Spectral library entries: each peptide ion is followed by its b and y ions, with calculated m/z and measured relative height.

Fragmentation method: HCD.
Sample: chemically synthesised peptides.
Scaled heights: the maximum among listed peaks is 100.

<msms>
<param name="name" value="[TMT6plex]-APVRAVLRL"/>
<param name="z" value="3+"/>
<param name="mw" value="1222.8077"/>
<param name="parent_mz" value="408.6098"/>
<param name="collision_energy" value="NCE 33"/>
<mz_array>132.102 288.203 301.207 327.218 362.737 364.250 401.287 412.271 462.311 468.813 497.328 500.355 571.393</mz_array>
<intensity_array>10.0 12.0 100.0 35.0 8.0 4.0 23.0 39.0 17.0 46.0 26.0 28.0 56.0</intensity_array>
<ion>"y1" "y2" "b1" "b4(2+)" "b5(2+)" "y6(2+)" "y3" "b6(2+)" "y8(2+)" "b7(2+)" "b3" "y4" "y5"</ion>
</msms>

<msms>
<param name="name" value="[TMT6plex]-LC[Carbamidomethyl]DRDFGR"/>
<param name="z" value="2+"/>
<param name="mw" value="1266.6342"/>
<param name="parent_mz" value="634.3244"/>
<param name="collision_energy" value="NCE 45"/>
<mz_array>175.119 232.140 325.672 343.254 379.209 383.186 387.710 445.224 463.201 494.236 503.285 547.269 618.312 650.337 774.413 889.440 1036.508 1093.530</mz_array>
<intensity_array>63.0 9.0 6.0 31.0 100.0 1.0 4.0 10.0 2.0 40.0 17.0 4.0 40.0 5.0 4.0 6.0 3.0 9.0</intensity_array>
<ion>"y1" "y2" "y5(2+)" "b1" "y3" "y6(2+)" "b4(2+)" "b5(2+)" "y7(2+)" "y4" "b2" "b7(2+)" "b3" "y5" "b4" "b5" "b6" "b7"</ion>
</msms>

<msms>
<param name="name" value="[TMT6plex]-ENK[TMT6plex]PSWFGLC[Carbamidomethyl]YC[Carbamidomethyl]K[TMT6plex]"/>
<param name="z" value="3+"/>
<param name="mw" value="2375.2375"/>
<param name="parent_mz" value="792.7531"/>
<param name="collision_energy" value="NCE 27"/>
<mz_array>350.189 376.276 415.760 430.204 464.287 486.746 507.803 515.257 536.306 588.791 600.843 674.377 699.370 702.887 759.429 773.873 830.514 839.445 859.400 920.976 972.484 1014.598 1029.506 1176.574 1200.678 1362.654 1517.852 1546.738</mz_array>
<intensity_array>5.0 38.0 40.0 20.0 12.0 6.0 84.0 3.0 57.0 12.0 100.0 92.0 60.0 86.0 74.0 10.0 20.0 41.0 71.0 12.0 11.0 8.0 55.0 23.0 7.0 5.0 3.0 3.0</intensity_array>
<ion>"y3(2+)" "y1" "b3(2+)" "y4(2+)" "b4(2+)" "y5(2+)" "b5(2+)" "y6(2+)" "y2" "y7(2+)" "b6(2+)" "b7(2+)" "y3" "b8(2+)" "b9(2+)" "y10(2+)" "b3" "b10(2+)" "y4" "b11(2+)" "y5" "b5" "y6" "y7" "b6" "y8" "b9" "y10"</ion>
</msms>